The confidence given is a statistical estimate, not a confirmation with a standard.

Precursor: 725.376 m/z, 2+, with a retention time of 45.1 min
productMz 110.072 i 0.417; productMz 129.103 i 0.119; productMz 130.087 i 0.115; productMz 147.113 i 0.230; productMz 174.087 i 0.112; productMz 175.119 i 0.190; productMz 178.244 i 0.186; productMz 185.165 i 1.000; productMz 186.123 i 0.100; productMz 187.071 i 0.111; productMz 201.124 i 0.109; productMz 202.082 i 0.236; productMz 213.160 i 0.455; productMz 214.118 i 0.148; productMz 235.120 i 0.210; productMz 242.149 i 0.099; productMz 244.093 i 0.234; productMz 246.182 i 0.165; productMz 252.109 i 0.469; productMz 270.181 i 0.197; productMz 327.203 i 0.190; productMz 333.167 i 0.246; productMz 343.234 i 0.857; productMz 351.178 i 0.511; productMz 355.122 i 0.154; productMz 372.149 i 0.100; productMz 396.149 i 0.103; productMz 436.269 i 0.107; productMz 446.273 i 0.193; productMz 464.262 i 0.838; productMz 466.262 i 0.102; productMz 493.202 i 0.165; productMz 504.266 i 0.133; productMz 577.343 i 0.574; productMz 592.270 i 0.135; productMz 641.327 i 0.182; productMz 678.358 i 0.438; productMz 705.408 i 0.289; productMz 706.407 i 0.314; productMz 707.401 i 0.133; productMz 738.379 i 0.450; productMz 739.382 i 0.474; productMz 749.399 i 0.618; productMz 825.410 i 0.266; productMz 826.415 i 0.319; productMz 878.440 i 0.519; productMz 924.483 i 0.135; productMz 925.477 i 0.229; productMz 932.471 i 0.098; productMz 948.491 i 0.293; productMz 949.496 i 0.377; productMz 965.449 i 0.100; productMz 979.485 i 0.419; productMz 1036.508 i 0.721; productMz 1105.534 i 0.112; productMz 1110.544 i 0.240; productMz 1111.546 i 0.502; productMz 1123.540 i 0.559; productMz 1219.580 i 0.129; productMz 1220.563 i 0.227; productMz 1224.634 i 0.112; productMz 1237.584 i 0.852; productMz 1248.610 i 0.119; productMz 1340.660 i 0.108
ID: LVNSGTEATMSALR (99%)
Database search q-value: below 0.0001
Peaks accounted for: [(175.119, "y1"), (185.165, "a2"), (213.160, "b2"), (327.203, "b3"), (446.273, "y4"), (678.358, "y6"), (749.399, "y7"), (878.440, "y8"), (979.485, "y9"), (1036.508, "y10"), (1105.534, "y11-H2O"), (1123.540, "y11"), (1219.580, "y12-H2O"), (1220.563, "y12-NH3"), (1237.584, "y12")]
Looks chimeric with: HNVILQQDLGEVSPHEEVK/3 at m/z 724.38, with y1 147.113, y2 246.182, b2 252.109, b3 351.178, b4 464.262, y4 504.266, b5 577.343, y5 641.327, b6 705.408, y6 738.379, y7 825.410, y8 924.483, b8 948.491, y10 1110.544

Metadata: Source organism: Moorella thermoacetica ATCC 39073. The sample: strain: ATCC 39073. The digestion used trypsin. Mass spectrometer Orbitrap Fusion Lumos, fragmentation HCD.